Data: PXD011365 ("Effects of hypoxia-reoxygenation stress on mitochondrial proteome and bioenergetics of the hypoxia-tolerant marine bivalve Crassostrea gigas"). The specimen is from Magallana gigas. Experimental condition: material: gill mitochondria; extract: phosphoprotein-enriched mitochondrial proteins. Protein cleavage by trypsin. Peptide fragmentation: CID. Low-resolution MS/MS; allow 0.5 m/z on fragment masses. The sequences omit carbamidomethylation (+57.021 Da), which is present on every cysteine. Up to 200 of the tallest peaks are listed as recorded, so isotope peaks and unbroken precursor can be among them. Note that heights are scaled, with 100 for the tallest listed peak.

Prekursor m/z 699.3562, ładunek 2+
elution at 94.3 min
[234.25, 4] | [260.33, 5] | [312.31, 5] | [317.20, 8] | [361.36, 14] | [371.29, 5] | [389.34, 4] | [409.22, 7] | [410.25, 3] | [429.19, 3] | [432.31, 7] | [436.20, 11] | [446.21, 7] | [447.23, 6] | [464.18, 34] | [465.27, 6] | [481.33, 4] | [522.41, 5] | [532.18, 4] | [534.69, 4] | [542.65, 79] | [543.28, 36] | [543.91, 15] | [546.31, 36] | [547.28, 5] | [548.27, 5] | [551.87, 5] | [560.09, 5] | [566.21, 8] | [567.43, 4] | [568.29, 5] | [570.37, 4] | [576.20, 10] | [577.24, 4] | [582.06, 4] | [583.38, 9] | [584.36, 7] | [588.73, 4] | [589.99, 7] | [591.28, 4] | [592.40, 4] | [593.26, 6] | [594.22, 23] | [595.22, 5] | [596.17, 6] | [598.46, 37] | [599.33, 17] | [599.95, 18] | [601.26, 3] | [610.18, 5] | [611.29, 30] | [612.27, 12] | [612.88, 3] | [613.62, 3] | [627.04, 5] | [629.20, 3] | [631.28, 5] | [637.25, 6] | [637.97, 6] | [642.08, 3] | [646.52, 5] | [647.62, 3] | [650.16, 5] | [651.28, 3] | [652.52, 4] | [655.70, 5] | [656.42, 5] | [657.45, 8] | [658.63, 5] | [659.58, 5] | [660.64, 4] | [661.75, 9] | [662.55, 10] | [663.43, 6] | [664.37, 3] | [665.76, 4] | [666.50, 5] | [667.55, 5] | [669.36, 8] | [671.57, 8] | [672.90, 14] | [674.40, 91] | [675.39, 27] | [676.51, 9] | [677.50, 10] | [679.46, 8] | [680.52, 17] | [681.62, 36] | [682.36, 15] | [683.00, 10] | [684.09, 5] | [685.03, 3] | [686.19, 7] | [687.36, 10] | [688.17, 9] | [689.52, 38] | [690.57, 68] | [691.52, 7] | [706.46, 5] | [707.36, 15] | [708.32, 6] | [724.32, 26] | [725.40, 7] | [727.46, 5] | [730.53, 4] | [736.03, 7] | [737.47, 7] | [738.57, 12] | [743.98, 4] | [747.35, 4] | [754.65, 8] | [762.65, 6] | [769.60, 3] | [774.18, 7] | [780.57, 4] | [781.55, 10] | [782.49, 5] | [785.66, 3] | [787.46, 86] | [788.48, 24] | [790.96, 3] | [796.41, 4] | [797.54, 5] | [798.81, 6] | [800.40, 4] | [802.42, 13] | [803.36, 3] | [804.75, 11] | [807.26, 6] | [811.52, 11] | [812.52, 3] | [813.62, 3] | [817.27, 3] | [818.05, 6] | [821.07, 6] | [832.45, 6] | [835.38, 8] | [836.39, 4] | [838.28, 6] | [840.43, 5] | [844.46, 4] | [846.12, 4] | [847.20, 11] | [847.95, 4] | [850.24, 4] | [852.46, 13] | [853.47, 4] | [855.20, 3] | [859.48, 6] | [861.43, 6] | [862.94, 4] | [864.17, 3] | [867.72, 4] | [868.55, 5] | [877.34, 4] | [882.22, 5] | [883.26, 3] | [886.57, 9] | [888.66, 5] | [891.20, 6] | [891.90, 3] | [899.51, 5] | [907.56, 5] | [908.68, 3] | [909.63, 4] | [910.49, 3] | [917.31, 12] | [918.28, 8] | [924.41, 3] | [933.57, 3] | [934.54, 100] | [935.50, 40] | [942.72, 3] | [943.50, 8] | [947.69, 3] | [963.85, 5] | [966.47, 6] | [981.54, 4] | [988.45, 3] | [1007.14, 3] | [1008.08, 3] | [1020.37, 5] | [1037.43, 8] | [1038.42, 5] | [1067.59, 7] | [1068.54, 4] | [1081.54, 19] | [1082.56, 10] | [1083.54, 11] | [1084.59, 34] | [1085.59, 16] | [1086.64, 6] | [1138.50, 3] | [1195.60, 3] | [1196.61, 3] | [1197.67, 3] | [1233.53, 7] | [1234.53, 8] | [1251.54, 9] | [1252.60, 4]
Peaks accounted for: 317.20 is b3; 361.36 is y3; 432.31 is y4; 436.20 is a4; 446.21 is b4-H2O; 464.18 is b4; 465.27 is b4 iso1; 546.31 is y5; 547.28 is y5 iso1; 593.26 is b5-H2O; 594.22 is b5-NH3; 595.22 is b5-NH3 iso1; 598.46 is y10++; 611.29 is b5; 612.27 is b5 iso1; 674.40 is y6; 675.39 is y6 iso1; 690.57 is p-H2O++; 707.36 is b6-NH3; 708.32 is b6-NH3 iso1; 724.32 is b6; 725.40 is b6 iso1; 787.46 is y7; 788.48 is y7 iso1; 835.38 is b7-NH3; 836.39 is b7-NH3 iso1; 852.46 is b7; 853.47 is b7 iso1; 934.54 is y8; 935.50 is y8 iso1; 966.47 is b8; 1037.43 is b9; 1038.42 is b9 iso1; 1081.54 is y9; 1082.56 is y9 iso1; 1138.50 is b10; 1195.60 is y10; 1234.53 is b11-NH3; 1251.54 is b11; 1252.60 is b11 iso1
Proposed peptide: SDNFFIQNATLK
Probability: 99%
Modifications: none; Formula: C63H96N16O20; Monoisotopic mass: 1396.6987 Da; Precursor mass error: -0.6 ppm; Bonds covered: 10 of 11; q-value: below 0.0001; Taxon: Magallana gigas